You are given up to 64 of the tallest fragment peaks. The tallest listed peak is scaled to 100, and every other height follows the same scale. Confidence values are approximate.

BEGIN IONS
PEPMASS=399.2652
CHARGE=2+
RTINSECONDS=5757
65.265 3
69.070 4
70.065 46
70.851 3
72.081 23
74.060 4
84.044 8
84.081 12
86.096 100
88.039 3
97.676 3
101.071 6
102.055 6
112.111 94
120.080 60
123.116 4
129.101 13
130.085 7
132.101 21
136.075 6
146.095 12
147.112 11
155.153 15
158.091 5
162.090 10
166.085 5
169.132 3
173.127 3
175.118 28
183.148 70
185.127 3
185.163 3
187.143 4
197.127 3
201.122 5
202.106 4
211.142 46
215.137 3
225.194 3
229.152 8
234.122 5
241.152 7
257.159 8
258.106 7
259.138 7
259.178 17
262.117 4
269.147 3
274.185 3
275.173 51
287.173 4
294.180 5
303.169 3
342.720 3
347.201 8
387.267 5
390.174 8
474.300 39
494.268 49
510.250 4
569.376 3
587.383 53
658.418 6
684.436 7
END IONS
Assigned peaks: 175.118 = y(1); 274.185 = y(2); 387.267 = y(3); 474.300 = y(4); 587.383 = y(5); 658.418 = y(6); 211.142 = b(2); 158.091 = y(1)-17; 257.159 = y(2)-17; 569.376 = y(5)-18; 112.111 = a(1); 183.148 = a(2); 173.127 = LS-28 internal; 185.127 = AL internal; 201.122 = LS internal; 72.081 = imm. V; 86.096 = imm. L/I
ID: [Delta:H(2)C(2)]-IALSIVR
Reliability: likely

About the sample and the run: Cleaved with trypsin. Setup: Q Exactive Plus, HCD.